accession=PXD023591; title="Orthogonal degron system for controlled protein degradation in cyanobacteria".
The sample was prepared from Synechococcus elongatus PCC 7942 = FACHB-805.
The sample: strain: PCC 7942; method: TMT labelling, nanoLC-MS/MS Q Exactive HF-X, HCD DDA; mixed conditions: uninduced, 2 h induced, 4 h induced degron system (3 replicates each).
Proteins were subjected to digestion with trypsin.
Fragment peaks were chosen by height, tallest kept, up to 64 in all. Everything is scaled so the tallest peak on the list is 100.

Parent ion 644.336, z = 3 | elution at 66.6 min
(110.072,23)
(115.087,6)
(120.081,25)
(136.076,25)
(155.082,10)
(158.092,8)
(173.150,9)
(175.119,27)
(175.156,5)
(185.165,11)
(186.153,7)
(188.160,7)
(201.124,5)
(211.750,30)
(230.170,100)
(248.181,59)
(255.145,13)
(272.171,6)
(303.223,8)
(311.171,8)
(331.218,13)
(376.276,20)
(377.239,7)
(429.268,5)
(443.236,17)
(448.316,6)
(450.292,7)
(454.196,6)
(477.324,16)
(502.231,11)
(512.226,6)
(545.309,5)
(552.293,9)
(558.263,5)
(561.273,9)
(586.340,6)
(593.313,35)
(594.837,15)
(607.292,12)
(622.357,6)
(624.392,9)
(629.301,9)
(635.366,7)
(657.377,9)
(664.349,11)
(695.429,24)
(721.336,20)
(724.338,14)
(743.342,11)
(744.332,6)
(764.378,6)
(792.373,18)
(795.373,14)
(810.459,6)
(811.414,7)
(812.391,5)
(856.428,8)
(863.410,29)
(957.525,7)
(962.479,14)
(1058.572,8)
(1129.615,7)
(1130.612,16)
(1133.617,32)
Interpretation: [+229.1629]-FDDNAAVIINADGNPR [99%]
Mods: a TMT 6/10/11-plex tag on the N-terminus
Monoisotopic mass: 1929.9747 Da
Share of listed intensity explained: 37%
Bonds covered: 13 of 15
Source protein: Large ribosomal subunit protein uL14 (rplN, Q31L17)
Species: Synechococcus elongatus
Measured neutral mass: 1929.986 Da
Order taken from the database: G13-N14
Ion assignments: 120.08 -> imm F, 158.09 -> y1-NH3, 175.12 -> y1, 230.17 -> whole tag, 255.15 -> y2-NH3, 272.17 -> y2, 377.24 -> b1, 443.24 -> y4, 558.26 -> y5, 607.29 -> b3, 629.30 -> y6, 721.34 -> b4, 743.34 -> y7, 764.38 -> a5, 792.37 -> b5, 856.43 -> y8, 863.41 -> b6, 962.48 -> b7
Probably co-isolated: [+229.1629]-TFDAFTK[+229.1629], 2+, precursor 644.37. Ions: 376.28 -> y1, 477.32 -> y2, 593.31 -> b3, 624.39 -> y3, 664.35 -> b4, 695.43 -> y4, 810.46 -> y5, 811.41 -> b5, 957.53 -> y6